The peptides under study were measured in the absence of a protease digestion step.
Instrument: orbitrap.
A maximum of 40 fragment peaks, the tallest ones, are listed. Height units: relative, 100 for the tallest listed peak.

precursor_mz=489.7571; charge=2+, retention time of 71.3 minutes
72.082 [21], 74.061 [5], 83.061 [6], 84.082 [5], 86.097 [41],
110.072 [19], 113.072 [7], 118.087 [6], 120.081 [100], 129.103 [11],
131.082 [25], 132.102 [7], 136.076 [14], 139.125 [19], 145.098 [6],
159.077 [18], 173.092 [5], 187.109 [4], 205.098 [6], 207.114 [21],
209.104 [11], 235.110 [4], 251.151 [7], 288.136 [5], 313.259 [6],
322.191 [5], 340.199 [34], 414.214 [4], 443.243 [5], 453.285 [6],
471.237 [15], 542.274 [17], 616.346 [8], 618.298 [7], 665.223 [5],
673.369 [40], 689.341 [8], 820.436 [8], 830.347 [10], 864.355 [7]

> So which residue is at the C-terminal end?
Leucine or isoleucine (L/I).

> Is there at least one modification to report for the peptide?
Negative.

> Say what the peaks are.
L/I immonium at 86.097 | H immonium at 110.072 | F immonium at 120.081 | a2 at 131.082 | y1 at 132.102 | Y immonium at 136.076 | b2 at 159.077 | FG internal at 205.098 | SF-CO internal at 207.114 | HA internal at 209.104 | SF internal at 235.110 | IH internal at 251.151 | b3-H2O at 288.136 | y3-H2O at 322.191 | y3 at 340.199 | YIH internal at 414.214 | y4 at 453.285 | GYIH internal at 471.237 | y5 at 616.346 | y6 at 673.369 | y7 at 820.436

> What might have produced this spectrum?
ASFGYIHAI
Estimated confidence: high

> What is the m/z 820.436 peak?
m/z 820.436 is due to y7, that is, the last 7 residues (FGYIHAI), charge 1+.

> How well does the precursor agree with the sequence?
The calculated m/z is 489.7558, so the error is +2.6 ppm.

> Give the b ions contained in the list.
b2.

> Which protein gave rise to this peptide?
AP-4 complex subunit epsilon-1 (AP4E1, Q9UPM8), residues 94 to 102.